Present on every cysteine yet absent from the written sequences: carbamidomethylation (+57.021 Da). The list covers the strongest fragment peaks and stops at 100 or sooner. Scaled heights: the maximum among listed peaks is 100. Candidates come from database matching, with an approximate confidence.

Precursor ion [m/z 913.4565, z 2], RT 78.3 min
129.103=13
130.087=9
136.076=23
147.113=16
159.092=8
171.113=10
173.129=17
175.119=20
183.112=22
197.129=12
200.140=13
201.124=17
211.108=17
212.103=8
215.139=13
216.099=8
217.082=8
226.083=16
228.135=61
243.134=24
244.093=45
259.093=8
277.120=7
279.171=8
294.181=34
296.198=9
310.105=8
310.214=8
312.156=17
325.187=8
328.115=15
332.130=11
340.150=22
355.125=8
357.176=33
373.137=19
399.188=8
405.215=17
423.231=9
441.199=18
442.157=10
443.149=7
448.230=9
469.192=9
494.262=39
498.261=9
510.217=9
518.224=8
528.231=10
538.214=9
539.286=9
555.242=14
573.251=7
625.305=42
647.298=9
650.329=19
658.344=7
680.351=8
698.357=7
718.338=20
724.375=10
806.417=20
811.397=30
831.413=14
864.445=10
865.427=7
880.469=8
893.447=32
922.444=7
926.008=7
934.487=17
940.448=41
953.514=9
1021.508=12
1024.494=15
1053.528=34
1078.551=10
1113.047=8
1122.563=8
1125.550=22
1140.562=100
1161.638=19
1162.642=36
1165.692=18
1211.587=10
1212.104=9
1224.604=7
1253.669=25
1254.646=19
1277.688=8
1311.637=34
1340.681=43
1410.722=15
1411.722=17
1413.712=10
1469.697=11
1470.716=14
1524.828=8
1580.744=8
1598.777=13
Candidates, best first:
* LNEESISLESVMAEFK (high)
Mods: none; Calculated monoisotopic mass: 1824.8815 Da; Precursor error: +9.3 ppm; Matched intensity: 55%; Neutral mass: 1824.898 Da
Fragment annotation:
129.103 y1-H2O
130.087 y1-NH3
147.113 y1
173.129 internal SI-CO
183.112 internal SI-H2O
200.140 a2
201.124 internal SI
211.108 b2-NH3
215.139 internal LE-CO
216.099 internal NE-CO
217.082 internal ES
226.083 internal NE-H2O
228.135 b2
243.134 internal LE
244.093 internal NE
259.093 internal EE
277.120 internal EF
294.181 y2
332.130 internal MAE
340.150 b3-NH3
355.125 internal NEE-H2O
357.176 b3
373.137 internal NEE
405.215 y3-H2O
423.231 y3
469.192 b4-NH3
494.262 y4
555.242 b5-H2O
573.251 b5
625.305 y5
724.375 y6
811.397 y7
922.444 y8-H2O
940.448 y8
1053.528 y9
1122.563 y10-H2O
1140.562 y10
1253.669 y11
1340.681 y12
1469.697 y13
1580.744 y14-H2O
1598.777 y14

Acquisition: Digestion was done with trypsin. Acquired with HCD fragmentation.